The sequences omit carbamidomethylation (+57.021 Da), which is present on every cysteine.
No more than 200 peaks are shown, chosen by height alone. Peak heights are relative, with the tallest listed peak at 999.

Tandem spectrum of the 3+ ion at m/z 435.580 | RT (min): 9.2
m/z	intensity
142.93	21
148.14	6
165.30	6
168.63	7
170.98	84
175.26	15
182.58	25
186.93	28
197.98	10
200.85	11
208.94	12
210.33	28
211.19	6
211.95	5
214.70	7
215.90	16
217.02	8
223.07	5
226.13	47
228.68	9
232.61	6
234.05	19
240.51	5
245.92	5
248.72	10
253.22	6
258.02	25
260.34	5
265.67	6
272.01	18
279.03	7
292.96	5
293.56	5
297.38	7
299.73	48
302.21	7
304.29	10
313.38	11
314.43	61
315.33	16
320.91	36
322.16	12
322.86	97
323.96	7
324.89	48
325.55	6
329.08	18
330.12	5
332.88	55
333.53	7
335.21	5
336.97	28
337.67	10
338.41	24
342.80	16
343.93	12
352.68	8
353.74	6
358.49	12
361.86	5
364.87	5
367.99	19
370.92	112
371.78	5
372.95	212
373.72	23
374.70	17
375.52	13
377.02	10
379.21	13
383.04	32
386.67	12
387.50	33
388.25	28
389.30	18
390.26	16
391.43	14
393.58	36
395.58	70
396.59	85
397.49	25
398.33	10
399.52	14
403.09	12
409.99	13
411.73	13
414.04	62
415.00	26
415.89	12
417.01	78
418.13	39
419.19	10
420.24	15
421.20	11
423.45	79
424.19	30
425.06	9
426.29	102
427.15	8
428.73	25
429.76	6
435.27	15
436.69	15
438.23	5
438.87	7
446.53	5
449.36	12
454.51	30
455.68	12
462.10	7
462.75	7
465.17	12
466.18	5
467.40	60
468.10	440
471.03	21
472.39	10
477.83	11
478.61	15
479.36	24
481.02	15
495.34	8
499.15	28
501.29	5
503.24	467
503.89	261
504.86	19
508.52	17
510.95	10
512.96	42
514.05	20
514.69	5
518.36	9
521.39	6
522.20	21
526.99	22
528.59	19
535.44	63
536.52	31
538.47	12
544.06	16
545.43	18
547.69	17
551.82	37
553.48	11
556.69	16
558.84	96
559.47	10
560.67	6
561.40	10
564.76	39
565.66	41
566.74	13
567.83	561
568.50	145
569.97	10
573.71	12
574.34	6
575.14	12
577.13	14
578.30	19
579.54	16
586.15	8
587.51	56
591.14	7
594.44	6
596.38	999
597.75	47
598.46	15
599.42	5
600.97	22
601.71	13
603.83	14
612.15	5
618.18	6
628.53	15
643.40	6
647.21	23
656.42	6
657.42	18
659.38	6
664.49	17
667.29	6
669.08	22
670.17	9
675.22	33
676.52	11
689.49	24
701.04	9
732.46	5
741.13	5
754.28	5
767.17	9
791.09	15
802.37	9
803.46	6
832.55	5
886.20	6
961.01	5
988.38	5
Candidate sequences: {"LGEAAAQPHRVR": "99%"}
Mods: none | Theoretical neutral mass: 1303.7109 Da | Share of listed intensity explained: 47% | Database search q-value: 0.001 | Stretches of unproven order: Q7-V11
Ion assignments:
* 142.93 = a2
* 170.98 = b2
* 370.92 = b4
* 371.78 = b4 M+1
* 372.95 = y10-H2O^3+
* 396.59 = y6^2+
* 468.10 = y8^2+
* 503.24 = y9^2+
* 512.96 = b6
* 514.05 = b6 M+1
* 558.84 = y10-H2O^2+
* 565.66 = b11^2+
* 567.83 = y10^2+
* 596.38 = y11^2+

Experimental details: Enzyme used for proteolysis: trypsin. Acquired on LTQ Orbitrap with CID. Fragment masses are of low resolution, good to about 0.5 m/z.